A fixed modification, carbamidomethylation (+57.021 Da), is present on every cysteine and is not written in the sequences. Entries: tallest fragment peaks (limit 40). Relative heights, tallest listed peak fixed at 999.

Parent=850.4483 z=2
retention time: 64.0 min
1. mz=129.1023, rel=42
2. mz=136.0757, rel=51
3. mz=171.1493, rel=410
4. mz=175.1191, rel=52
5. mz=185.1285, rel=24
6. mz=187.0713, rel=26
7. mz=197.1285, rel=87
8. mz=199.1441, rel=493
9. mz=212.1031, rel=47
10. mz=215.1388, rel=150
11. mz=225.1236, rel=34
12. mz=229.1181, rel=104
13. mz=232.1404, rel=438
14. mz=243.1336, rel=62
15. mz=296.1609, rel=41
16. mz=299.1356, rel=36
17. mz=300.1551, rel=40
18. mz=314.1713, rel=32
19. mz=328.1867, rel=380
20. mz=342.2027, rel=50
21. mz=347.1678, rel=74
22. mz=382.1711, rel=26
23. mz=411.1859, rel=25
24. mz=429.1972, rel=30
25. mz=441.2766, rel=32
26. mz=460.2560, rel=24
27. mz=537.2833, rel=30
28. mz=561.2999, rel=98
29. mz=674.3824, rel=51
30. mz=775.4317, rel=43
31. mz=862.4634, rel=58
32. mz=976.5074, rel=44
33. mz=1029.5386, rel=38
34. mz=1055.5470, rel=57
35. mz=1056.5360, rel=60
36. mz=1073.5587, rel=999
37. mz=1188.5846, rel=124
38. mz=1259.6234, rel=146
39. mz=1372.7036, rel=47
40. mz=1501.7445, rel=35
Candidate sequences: {"VVEIADPNSTITIDGR": "99%"}
Molecular formula: C72H122N20O27
Monoisotopic mass: 1698.8788 Da
Precursor mass error: +1.9 ppm
Cleavages seen: 14 of 15
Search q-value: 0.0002
From protein: Lipoprotein, putative (TDE_1246, Q73NA9)
Position in protein: 406-421
Protein's organism: Treponema denticola
Order not shown by the fragments: none
Matched peaks: 175.1191: y1, 232.1404: y2, 347.1678: y3, 460.2560: y4, 561.2999: y5, 674.3824: y6, 775.4317: y7, 862.4634: y8, 976.5074: y9, 1073.5587: y10, 537.2833: y10++, 1188.5846: y11, 1259.6234: y12, 1372.7036: y13, 1501.7445: y14, 199.1441: b2, 328.1867: b3, 1055.5470: y10-H2O, 1056.5360: y10-NH3, 171.1493: a2, 185.1285: int. IA, 187.0713: int. AD, 197.1285: int. TI-H2O, 212.1031: int. PN, 215.1388: int. TI, 225.1236: int. EI-H2O, 229.1181: int. VE, 243.1336: int. EI, 296.1609: int. EIA-H2O, 299.1356: int. PNS, 300.1551: int. IAD, 314.1713: int. EIA, 342.2027: int. VEI, 429.1972: int. EIAD

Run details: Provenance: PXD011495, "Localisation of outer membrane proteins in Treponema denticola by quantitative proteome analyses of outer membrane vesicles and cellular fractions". The analysed material came from Treponema denticola ATCC 35405. The sample: strain: ATCC 35405. Proteins were cut into peptides with trypsin. The experiment used Q Exactive as its mass spectrometer.